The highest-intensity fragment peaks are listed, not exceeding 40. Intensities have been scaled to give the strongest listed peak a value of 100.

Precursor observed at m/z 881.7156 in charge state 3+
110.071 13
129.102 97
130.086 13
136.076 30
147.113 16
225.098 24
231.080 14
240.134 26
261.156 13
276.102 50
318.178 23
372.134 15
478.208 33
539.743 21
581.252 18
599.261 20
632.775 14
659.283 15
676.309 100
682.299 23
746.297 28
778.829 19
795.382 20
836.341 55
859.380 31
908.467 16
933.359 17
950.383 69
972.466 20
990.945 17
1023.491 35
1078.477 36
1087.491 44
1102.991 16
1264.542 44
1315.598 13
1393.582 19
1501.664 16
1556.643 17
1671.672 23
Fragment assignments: y(1) = 147.113, y(2) = 261.156, y(3) = 318.178, y(4) = 478.208, y(6) = 676.309, y(7) = 836.341, y(8) = 950.383, y(9) = 1078.477, y(9)++ = 539.743, y(11) = 1264.542, y(11)++ = 632.775, y(12) = 1393.582, y(13) = 1556.643, y(13)++ = 778.829, y(14) = 1671.672, b(3) = 276.102, b(6) = 599.261, b(7) = 746.297, b(8) = 859.380, b(9) = 972.466, b(10) = 1087.491, y(1)-H2O = 129.102, y(1)-NH3 = 130.086, y(6)-NH3 = 659.283, y(8)-NH3 = 933.359, b(6)-H2O = 581.252, b(7)-CH4SO = 682.299, b(8)-CH4SO = 795.382, b(9)-CH4SO = 908.467, b(10)-CH4SO = 1023.491, b(12)-CH4SO = 1315.598, b(14)-CH4SO = 1501.664, internal-SH = 225.098, internal-SHM(+15.99) = 372.134, imm H = 110.071, imm Y = 136.076
Putative peptide: SGMVSHM(+15.99)IIDYEGEKNC(+57.02)PTC(+57.02)GNK
Probability correct: 99%
Formula: C107H171N31O39S4
Share of listed intensity explained: 94%
Cleavages seen: 16 of 22
Measured neutral mass: 2642.125 Da
Order not shown by the fragments: S1-M3, V4-H6, G13-E14, P18-T19

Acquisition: The sample was prepared from Borreliella burgdorferi. Recorded for this sample: run type: fraction series; strain: B31-5A4; extract: total proteome, high pH reversed-phase fractionation; fraction: fraction 1.